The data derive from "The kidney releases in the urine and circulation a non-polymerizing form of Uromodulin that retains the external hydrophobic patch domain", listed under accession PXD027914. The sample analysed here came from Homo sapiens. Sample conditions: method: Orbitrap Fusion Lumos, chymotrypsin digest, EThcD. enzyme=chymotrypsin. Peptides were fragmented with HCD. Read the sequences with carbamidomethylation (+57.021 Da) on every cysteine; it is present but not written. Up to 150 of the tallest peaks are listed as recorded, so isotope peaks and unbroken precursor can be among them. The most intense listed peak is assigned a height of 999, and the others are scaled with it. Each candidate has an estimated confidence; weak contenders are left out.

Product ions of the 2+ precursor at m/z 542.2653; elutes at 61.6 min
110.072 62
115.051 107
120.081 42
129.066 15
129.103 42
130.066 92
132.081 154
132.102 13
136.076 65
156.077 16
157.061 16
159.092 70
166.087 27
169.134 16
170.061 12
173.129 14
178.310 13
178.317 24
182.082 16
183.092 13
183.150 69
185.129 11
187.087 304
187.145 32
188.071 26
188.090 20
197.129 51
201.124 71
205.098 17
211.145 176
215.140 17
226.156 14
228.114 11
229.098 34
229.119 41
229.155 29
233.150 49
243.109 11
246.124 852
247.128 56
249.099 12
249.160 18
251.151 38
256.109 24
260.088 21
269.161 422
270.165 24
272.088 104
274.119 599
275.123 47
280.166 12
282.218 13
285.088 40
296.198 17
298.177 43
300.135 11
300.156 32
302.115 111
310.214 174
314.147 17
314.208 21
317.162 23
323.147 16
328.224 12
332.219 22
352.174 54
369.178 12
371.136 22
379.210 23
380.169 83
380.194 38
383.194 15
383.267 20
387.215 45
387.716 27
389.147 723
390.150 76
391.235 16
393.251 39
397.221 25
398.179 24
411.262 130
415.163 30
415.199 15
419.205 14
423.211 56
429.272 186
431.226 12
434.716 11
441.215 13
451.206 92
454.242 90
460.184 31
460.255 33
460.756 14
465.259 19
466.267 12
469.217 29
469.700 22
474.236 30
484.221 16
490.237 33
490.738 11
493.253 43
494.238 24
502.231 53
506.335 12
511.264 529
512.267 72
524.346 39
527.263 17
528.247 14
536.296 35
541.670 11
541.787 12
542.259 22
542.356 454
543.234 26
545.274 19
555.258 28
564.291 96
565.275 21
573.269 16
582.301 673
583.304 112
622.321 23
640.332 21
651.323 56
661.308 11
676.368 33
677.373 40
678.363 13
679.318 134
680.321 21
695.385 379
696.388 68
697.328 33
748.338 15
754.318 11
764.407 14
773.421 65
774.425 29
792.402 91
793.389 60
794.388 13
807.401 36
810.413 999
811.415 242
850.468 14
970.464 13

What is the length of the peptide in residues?
Peptide length = 10 residues.

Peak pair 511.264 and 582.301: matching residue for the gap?
The residue matching the gap of 71.037 is alanine (A), residue mass 71.037.

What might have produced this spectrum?
SWDLAGGQHL (very strong, 99%)

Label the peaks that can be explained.
y1 at 132.102; y2 at 269.161; y3 at 397.221; y4 at 454.242; y5 at 511.264; y6 at 582.301; y7 at 695.385; y8 at 810.413; b2 at 274.119; b3 at 389.147; b4 at 502.231; b5 at 573.269; y2-18 at 251.151; y3-18 at 379.210; y3-17 at 380.194; y5-17 at 494.238; y6-17 at 565.275; y7-17 at 678.363; y8-18 at 792.402; y8-17 at 793.389; y9-17(2+) at 490.237; b2-18 at 256.109; b3-18 at 371.136; b4-18 at 484.221; b5-18 at 555.258; a2 at 246.124; a4 at 474.236; a5 at 545.274; int GG at 115.051; int AG at 129.066; int LA at 185.129; int DL-28 at 201.124; int DL at 229.119; int GGQ at 243.109; int DLA at 300.156; int WD at 302.115; int AGGQ at 314.147; int GQH at 323.147; int GGQH at 380.169; int WDL at 415.199; imm H at 110.072; imm W at 159.092; a2 iso1 at 247.128; y2 iso1 at 270.165; b2 iso1 at 275.123; b3 iso1 at 390.150; y9-17(2+) iso1 at 490.738; y5 iso1 at 512.267; y6 iso1 at 583.304; y7 iso1 at 696.388; y8-17 iso1 at 794.388; y8 iso1 at 811.415

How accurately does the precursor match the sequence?
The m/z calculates to 542.2645, so the error is +1.4 ppm.

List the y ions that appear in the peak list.
y1, y2, y3, y4, y5, y6, y7 and y8.

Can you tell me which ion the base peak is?
Ion y8 is the peak at m/z 810.413: the last 8 residues (DLAGGQHL), charge 1+.

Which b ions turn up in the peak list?
b2, b3, b4 and b5.